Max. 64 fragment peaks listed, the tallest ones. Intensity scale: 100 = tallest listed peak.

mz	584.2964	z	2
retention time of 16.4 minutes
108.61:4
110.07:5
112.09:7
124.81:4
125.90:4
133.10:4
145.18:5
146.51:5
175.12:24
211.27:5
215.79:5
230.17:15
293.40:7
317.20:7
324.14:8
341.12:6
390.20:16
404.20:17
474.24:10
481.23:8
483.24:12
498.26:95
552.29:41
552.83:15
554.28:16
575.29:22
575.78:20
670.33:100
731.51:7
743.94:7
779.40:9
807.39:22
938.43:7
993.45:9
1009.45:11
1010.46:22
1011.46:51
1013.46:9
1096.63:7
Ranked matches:
* (+229.16)-STHDHWR (medium, 65%)
Measured neutral mass: 1166.578 Da
Annotation:
108.61:4 [?]
110.07:5 [imm H]
112.09:7 [imm R-17]
124.81:4 [?]
125.90:4 [?]
133.10:4 [?]
145.18:5 [?]
146.51:5 [?]
175.12:24 [y1]
211.27:5 [?]
215.79:5 [?]
230.17:15 [tag ion]
293.40:7 [?]
317.20:7 [b1]
324.14:8 [HW internal]
341.12:6 [?]
390.20:16 [?]
404.20:17 [b5(2+)]
474.24:10 [?]
481.23:8 [y3-17]
483.24:12 [?]
498.26:95 [y3]
552.29:41 [?]
552.83:15 [?]
554.28:16 [?]
575.29:22 [parent-18(2+)]
575.78:20 [parent-17(2+)]
670.33:100 [b4]
731.51:7 [?]
743.94:7 [?]
779.40:9 [a5]
807.39:22 [b5]
938.43:7 [?]
993.45:9 [?]
1009.45:11 [?]
1010.46:22 [?]
1011.46:51 [?]
1013.46:9 [?]
1096.63:7 [?]

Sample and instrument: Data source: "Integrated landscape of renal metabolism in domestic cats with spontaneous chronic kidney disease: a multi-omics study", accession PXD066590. The sample analysed here came from Felis catus. Conditions of this sample: material: kidney cortex. Protease used: trypsin. The measurements were made on Orbitrap Fusion Lumos.